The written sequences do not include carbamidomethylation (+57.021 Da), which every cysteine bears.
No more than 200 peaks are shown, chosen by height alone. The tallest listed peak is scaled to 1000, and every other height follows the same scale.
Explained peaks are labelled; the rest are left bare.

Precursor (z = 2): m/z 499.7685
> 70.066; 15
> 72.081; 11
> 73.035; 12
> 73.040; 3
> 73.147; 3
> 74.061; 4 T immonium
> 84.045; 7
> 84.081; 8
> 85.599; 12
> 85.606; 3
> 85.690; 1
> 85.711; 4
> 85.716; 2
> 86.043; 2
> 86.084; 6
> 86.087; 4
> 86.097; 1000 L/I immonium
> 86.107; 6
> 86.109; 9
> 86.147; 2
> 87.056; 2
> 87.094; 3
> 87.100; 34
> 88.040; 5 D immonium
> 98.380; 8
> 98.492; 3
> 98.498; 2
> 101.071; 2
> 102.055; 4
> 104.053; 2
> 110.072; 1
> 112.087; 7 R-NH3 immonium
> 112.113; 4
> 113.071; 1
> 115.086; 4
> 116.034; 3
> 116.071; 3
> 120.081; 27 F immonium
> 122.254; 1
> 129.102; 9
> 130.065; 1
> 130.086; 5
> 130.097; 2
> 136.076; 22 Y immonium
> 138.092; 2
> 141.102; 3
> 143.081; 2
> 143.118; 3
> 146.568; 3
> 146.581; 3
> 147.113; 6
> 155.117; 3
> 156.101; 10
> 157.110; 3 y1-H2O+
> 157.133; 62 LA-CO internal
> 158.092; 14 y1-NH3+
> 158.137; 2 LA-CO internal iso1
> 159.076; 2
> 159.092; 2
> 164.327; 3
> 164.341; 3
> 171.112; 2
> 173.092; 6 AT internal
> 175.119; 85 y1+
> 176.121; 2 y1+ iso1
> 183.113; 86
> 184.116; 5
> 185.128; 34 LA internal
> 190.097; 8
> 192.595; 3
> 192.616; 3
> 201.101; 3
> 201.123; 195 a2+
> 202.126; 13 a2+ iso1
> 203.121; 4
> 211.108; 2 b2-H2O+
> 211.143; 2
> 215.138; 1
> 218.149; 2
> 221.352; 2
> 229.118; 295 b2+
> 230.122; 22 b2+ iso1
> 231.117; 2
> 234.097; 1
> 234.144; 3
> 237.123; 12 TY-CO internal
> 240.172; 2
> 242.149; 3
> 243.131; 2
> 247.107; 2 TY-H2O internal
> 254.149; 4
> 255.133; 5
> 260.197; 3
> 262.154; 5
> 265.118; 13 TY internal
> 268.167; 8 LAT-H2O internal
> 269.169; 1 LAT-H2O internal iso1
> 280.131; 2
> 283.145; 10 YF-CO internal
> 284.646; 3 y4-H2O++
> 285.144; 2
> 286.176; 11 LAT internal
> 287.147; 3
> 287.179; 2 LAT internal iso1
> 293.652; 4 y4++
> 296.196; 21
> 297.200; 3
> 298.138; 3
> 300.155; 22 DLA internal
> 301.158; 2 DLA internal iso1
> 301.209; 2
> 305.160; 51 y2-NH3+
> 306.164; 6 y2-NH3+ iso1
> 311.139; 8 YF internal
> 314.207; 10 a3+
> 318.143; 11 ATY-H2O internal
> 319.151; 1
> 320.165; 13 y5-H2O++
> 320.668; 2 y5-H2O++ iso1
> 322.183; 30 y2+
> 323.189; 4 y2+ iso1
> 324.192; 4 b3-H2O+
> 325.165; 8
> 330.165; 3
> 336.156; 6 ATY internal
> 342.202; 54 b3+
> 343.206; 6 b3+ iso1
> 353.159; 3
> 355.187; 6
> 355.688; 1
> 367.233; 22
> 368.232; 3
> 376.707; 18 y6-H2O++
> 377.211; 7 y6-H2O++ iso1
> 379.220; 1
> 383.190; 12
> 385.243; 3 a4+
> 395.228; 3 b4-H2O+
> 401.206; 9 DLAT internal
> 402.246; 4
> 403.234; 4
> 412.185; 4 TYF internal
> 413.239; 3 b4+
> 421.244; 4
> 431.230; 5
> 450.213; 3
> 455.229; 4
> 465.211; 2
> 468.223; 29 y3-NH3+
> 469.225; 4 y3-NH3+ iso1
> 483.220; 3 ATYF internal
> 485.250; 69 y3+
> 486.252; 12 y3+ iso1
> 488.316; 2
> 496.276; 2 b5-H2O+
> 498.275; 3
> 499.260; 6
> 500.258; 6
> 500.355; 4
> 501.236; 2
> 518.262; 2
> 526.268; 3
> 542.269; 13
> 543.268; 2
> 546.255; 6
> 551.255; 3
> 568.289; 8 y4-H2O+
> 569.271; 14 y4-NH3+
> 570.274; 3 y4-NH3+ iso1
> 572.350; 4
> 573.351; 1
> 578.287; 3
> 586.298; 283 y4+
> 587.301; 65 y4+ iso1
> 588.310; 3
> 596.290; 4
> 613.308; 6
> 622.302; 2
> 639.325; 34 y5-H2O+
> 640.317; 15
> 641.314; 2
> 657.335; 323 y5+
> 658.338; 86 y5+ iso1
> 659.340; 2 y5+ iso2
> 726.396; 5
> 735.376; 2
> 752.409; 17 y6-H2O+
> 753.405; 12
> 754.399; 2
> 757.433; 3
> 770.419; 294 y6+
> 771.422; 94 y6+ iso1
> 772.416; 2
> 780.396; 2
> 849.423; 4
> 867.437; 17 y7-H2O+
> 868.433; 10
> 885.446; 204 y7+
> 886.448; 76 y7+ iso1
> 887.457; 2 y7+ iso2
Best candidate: IDLATYFR - 99%
Calculated monoisotopic mass: 997.5233 Da; Precursor mass error: -0.8 ppm; Share of listed intensity explained: 85%; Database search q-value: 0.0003; From protein: Uncharacterized protein (PBR_1468, D8DTI4); Location: 767-774; Observed mass: 997.522 Da; Residues whose order the peaks leave open: none

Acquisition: Derived from Segatella baroniae B14. Sample details: strain: B14; material: cells; medium: M2-B. The digesting enzyme was trypsin. Recorded with HCD fragmentation (instrument: Q Exactive HF).